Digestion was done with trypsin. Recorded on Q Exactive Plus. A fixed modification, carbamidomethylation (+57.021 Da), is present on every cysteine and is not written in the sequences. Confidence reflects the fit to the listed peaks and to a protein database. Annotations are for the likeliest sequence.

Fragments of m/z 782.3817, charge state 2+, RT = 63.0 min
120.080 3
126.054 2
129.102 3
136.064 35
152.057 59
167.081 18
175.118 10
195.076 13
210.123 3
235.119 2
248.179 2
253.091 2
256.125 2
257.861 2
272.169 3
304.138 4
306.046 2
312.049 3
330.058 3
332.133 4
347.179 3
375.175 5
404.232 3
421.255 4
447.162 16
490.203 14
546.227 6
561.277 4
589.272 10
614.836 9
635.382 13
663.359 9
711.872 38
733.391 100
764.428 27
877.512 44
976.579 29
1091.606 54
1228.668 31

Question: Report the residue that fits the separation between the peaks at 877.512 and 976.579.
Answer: The gap is 99.067, which matches valine (V), residue mass 99.068.

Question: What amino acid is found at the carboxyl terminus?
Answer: Arginine (R).

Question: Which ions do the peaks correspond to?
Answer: 175.118 y1 +R; 421.255 y3 +FV; 635.382 y5 +TI; 764.428 y6 +E; 877.512 y7 +L; 976.579 y8 +V; 1091.606 y9 +D; 1228.668 y10 +H; 614.836 y10^2+; 663.359 y11^2+ +P; 404.232 y3-NH3; 375.175 b4-H3PO4; 490.203 b5-H3PO4; 589.272 b6-H3PO4; 733.391 p-H3PO4^2+; 235.119 int PH; 253.091 int HD; 120.080 Imm-F

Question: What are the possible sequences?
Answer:
1. AS[+79.9663]PHDVLETIFVR [99%]

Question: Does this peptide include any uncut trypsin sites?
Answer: Count: 0.